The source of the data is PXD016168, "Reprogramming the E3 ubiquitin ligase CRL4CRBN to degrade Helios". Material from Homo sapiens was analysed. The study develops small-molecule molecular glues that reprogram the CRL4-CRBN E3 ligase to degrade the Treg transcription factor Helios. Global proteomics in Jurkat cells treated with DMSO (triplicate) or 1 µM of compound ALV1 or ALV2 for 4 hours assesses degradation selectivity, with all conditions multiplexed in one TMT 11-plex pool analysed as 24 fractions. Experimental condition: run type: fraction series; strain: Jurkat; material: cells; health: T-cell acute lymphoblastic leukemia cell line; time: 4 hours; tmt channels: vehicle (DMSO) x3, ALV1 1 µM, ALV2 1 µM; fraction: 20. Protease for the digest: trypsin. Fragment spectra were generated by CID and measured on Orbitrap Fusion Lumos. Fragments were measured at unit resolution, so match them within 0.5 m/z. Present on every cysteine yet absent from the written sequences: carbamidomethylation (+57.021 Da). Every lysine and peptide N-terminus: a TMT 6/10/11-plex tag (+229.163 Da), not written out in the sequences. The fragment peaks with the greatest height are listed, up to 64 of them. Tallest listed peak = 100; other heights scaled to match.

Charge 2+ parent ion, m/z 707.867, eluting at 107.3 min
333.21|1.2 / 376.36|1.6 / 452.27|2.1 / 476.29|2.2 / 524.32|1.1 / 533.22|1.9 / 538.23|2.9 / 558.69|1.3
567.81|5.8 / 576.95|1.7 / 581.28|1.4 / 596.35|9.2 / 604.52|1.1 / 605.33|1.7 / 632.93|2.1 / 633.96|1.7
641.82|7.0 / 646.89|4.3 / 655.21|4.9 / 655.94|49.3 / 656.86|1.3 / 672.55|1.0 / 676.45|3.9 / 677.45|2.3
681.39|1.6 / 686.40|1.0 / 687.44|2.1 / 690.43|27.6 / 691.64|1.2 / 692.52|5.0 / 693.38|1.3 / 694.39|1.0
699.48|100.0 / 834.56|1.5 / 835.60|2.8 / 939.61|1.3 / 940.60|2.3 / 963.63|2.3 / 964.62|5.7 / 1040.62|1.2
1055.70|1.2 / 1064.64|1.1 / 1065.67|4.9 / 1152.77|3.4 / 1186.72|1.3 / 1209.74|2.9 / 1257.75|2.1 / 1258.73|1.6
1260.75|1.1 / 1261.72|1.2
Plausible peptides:
#1 LQSYLETSGTS, probability 99%
PTMs: only the fixed ones
Elemental formula: C58[13C]4H100N13[15N]O23
Theoretical neutral mass: 1413.7190 Da
Share of listed intensity explained: 4%
Bonds covered: 1 of 10
Protein match: Protein AF-9 (MLLT3, P42568)
Precursor neutral mass: 1413.719 Da
Order not fixed by the main ion series: L1-E6, T7-S11
Matched peaks: [(452.27, "y5"), (963.63, "b6"), (676.45, "y7-H2O"), (677.45, "y7-H2O isotope")]